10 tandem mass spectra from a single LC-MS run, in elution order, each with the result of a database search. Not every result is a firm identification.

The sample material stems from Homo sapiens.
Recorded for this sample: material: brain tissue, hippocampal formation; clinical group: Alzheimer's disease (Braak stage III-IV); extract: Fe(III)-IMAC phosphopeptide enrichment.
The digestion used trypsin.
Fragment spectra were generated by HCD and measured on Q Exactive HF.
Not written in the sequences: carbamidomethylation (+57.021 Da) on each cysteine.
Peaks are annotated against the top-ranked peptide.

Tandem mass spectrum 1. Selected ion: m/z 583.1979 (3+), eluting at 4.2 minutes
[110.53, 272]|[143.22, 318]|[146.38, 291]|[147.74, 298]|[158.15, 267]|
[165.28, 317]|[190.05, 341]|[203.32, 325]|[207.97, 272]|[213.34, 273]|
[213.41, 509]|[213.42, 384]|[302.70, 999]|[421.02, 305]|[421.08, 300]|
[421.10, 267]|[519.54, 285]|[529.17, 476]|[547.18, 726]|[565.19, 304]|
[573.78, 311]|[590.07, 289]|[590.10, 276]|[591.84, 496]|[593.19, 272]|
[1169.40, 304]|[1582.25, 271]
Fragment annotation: no ion series assigned
Proposed peptide: no confident match

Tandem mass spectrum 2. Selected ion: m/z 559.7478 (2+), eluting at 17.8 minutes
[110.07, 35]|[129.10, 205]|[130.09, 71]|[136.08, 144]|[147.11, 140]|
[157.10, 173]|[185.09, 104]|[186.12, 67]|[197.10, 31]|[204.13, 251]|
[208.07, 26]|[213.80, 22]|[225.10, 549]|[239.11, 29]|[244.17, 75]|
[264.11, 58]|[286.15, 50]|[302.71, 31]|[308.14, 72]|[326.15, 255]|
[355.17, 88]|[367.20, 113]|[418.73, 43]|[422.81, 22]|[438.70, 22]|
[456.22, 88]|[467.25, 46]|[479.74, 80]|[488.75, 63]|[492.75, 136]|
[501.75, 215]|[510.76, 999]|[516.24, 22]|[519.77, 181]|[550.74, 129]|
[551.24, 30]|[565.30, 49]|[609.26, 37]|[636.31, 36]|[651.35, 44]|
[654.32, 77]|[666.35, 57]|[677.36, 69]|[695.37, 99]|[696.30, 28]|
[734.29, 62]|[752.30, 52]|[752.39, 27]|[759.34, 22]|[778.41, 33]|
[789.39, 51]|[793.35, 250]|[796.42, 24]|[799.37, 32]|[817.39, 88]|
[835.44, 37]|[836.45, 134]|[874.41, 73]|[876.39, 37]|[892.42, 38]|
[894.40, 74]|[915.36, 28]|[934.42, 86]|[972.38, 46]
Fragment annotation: {"y(1)-H2O": 129.10, "y(1)-NH3": 130.09, "immonium Y": 136.08, "y(1)": 147.11, "y(2)-H2O": 186.12, "y(2)": 204.13, "b(2)": 286.15, "b(3)-H3PO4": 355.17, "y(3)": 367.20, "b(4)-H3PO4": 456.22, "parent-H3PO4++": 510.76, "parent-H2O++": 550.74, "parent-NH3++": 551.24, "y(5)": 565.30, "b(6)-H3PO4": 654.32, "y(6)": 666.35, "b(6)-H2O": 734.29, "b(6)": 752.30, "b(7)-H3PO4": 817.39, "b(8)-H3PO4": 874.41, "b(7)": 915.36, "b(8)": 972.38}
Proposed peptide: RES[Phospho]TPTYGK - probable, 90%

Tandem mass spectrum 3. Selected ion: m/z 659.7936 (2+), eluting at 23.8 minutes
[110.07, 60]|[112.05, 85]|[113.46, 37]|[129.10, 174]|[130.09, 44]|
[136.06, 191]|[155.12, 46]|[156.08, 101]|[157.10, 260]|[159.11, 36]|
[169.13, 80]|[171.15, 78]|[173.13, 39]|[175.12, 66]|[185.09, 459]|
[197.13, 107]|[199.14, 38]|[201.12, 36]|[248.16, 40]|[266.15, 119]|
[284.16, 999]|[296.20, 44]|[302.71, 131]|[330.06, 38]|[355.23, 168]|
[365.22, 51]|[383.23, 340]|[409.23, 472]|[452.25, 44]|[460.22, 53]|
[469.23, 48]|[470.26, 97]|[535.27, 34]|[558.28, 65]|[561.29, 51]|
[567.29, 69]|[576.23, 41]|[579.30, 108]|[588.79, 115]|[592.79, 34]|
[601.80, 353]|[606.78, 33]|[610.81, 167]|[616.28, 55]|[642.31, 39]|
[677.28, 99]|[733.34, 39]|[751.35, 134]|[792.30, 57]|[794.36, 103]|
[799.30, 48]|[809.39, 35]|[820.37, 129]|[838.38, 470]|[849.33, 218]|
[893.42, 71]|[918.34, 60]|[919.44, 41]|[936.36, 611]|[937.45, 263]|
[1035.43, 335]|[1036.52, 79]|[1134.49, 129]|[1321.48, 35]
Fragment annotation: no ion series assigned
Proposed peptide: no reliable match

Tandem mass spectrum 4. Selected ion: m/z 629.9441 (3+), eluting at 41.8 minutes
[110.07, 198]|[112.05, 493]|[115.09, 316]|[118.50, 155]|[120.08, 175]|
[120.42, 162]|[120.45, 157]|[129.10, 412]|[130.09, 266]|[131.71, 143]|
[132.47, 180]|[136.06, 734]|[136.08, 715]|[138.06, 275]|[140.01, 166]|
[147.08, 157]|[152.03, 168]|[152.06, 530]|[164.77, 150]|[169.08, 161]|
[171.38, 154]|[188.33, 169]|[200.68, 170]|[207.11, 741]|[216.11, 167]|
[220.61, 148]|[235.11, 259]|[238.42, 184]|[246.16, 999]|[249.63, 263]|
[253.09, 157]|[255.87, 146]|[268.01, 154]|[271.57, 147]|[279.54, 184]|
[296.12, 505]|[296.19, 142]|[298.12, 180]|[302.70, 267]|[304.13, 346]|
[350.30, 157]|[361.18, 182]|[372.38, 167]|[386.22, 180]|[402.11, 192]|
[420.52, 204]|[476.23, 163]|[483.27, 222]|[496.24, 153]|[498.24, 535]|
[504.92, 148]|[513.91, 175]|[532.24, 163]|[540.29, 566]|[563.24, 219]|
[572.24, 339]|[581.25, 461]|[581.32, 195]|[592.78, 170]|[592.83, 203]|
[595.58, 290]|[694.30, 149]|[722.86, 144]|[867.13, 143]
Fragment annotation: no ion series assigned
Proposed peptide: no confident match

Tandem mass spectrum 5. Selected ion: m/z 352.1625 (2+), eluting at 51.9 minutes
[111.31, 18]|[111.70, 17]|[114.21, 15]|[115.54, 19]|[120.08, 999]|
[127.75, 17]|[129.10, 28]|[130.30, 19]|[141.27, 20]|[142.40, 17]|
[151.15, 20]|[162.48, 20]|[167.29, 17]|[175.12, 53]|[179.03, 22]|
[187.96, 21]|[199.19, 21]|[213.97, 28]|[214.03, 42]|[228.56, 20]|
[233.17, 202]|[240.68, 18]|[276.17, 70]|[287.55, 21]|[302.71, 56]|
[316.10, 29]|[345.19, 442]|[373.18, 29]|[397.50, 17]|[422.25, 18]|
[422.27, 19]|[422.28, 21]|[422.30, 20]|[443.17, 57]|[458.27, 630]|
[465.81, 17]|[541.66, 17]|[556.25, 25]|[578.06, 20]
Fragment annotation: no ion series assigned
Proposed peptide: no reliable match

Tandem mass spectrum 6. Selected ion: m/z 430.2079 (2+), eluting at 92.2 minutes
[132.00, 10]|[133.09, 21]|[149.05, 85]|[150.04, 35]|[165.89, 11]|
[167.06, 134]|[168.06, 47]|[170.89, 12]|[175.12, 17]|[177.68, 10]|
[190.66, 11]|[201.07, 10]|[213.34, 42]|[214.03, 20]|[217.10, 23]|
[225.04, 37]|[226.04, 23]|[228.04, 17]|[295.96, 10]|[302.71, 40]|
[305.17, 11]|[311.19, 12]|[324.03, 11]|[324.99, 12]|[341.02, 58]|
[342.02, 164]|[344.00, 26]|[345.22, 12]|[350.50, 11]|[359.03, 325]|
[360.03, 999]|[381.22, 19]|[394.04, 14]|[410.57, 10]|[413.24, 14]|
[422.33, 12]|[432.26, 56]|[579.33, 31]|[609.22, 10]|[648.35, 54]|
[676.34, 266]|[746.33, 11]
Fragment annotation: {"y(1)": 175.12, "y(3)": 345.22, "parent-H3PO4++": 381.22, "y(4)": 432.26, "y(5)": 579.33, "y(6)-H3PO4": 648.35, "y(6)": 746.33}
Proposed peptide: LS[Phospho]FSGLR - probable, 90%

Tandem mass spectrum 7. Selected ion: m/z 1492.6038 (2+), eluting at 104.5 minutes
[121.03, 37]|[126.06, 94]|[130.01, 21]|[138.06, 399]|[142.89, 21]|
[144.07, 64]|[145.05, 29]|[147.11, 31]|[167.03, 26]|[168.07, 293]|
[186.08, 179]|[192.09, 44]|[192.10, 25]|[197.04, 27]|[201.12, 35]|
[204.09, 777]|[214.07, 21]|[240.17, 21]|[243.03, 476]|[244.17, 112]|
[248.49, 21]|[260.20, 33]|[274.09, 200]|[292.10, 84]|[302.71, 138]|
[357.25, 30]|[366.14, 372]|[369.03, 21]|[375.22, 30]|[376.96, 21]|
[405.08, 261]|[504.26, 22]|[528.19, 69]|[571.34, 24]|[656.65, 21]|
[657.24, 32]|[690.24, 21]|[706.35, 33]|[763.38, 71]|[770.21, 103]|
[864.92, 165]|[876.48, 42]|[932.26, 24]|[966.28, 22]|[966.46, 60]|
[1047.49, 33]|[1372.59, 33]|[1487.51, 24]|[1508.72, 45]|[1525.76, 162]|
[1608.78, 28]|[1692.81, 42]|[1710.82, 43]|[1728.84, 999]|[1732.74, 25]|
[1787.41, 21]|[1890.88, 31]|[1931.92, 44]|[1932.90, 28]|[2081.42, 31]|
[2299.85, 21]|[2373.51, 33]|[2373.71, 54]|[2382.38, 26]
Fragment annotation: no ion series assigned
Proposed peptide: not identified

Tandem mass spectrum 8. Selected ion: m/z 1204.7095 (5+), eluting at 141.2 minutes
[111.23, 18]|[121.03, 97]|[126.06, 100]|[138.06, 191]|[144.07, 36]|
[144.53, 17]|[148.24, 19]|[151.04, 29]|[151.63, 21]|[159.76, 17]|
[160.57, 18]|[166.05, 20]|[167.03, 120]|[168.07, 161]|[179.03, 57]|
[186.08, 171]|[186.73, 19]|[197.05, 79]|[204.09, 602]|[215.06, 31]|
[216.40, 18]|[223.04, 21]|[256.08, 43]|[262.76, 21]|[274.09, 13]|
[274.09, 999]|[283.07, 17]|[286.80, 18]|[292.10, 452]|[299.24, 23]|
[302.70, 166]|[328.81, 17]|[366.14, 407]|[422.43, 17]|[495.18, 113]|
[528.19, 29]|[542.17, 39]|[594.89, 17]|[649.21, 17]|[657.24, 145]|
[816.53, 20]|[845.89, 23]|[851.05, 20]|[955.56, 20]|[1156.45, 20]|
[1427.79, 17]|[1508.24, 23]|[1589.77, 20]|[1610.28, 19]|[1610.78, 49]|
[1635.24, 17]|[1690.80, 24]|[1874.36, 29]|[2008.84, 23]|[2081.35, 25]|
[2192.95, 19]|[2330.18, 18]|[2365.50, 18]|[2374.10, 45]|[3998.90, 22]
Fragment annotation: no ion series assigned
Proposed peptide: no reliable match

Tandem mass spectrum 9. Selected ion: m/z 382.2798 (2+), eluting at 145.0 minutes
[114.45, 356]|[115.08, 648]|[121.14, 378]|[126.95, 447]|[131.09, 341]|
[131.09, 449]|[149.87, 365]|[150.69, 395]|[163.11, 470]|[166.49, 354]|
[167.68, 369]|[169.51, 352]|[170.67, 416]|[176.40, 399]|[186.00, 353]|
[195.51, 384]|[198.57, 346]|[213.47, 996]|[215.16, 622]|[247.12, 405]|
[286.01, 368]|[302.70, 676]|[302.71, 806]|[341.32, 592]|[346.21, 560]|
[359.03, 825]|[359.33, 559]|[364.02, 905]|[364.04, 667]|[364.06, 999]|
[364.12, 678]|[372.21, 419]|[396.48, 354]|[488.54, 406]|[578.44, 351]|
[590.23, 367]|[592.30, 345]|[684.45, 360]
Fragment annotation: no ion series assigned
Proposed peptide: no reliable match

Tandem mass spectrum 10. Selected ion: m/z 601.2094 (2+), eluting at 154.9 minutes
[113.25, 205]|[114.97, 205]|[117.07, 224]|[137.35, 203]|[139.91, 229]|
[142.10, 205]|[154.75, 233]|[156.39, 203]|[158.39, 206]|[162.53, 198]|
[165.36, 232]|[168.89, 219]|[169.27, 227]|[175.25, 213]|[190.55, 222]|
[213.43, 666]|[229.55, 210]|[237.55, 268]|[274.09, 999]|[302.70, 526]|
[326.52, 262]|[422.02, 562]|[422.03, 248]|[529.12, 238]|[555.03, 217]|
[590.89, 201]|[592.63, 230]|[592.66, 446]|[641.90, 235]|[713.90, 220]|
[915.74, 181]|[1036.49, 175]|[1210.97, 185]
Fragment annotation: no ion series assigned
Proposed peptide: unassigned